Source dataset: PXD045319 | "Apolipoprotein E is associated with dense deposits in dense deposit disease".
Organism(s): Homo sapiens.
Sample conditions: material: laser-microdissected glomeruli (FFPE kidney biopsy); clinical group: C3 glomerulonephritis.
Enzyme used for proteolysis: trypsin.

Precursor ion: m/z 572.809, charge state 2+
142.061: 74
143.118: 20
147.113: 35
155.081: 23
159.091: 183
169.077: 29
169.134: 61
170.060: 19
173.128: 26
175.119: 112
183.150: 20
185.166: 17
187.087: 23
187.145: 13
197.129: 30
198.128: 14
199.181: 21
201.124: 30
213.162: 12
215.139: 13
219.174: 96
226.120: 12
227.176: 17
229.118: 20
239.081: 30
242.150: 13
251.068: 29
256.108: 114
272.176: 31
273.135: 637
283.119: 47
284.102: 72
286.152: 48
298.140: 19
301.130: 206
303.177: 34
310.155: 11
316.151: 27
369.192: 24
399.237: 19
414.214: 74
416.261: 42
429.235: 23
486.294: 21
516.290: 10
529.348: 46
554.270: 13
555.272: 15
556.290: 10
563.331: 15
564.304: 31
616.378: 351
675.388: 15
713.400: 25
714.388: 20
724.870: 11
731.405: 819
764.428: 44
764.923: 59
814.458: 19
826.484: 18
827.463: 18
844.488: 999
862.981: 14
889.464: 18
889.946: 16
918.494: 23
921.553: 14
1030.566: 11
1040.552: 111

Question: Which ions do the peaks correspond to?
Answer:
- 159.091: immonium W
- 173.128: int(SI-CO)
- 175.119: y(1)
- 199.181: int(II-CO)
- 201.124: int(SI)
- 227.176: int(II)
- 229.118: int(ID)
- 242.150: int(IQ)
- 273.135: a(2)
- 283.119: b(2)-H2O
- 284.102: b(2)-NH3
- 286.152: y(2)-NH3
- 298.140: int(IDS-H2O)
- 301.130: b(2)
- 303.177: y(2)
- 316.151: int(IDS)
- 399.237: y(3)-NH3
- 414.214: b(3)
- 416.261: y(3)
- 429.235: int(IDSI)
- 529.348: y(4)
- 616.378: y(5)
- 713.400: y(6)-H2O
- 731.405: y(6)
- 826.484: y(7)-H2O
- 827.463: y(7)-NH3
- 844.488: y(7)
- 1030.566: y(8)

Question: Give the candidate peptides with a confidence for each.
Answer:
1) NWIDSIIQR | 99%

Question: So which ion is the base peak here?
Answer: The ion y(7) accounts for m/z 844.488: the last 7 residues (IDSIIQR), charge 1+.